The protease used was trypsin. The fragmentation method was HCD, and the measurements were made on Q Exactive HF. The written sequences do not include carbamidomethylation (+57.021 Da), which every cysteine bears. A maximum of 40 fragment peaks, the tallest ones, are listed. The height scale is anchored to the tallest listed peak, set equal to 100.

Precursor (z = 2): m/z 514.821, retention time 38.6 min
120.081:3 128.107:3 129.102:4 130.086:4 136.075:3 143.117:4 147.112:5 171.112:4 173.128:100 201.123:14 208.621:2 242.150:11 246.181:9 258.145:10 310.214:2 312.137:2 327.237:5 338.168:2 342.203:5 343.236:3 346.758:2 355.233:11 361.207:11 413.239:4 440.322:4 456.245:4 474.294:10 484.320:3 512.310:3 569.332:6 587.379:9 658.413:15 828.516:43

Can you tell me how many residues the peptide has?
Its length is 10 residues.

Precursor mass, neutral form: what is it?
The m/z less the proton mass (1.00728), all multiplied by 2, is 1027.627 Da.

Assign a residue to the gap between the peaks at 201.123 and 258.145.
The spacing comes out at 57.022. That corresponds to glycine (G), residue mass 57.021.

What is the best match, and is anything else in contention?
1. SIGLALIDVK 0.99

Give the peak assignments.
y1 at 147.112 | y2 at 246.181 | y3 at 361.207 | y4 at 474.294 | y5 at 587.379 | y6 at 658.413 | y8 at 828.516 | b2 at 201.123 | b3 at 258.145 | y1-H2O at 129.102 | y1-NH3 at 130.086 | a2 at 173.128 | int(IG-CO) at 143.117 | int(IG) at 171.112 | int(GLA) at 242.150 | int(LID) at 342.203 | int(IGLA) at 355.233 | int(ALID) at 413.239

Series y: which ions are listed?
y1, y2, y3, y4, y5, y6 and y8.

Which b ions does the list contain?
b2 and b3.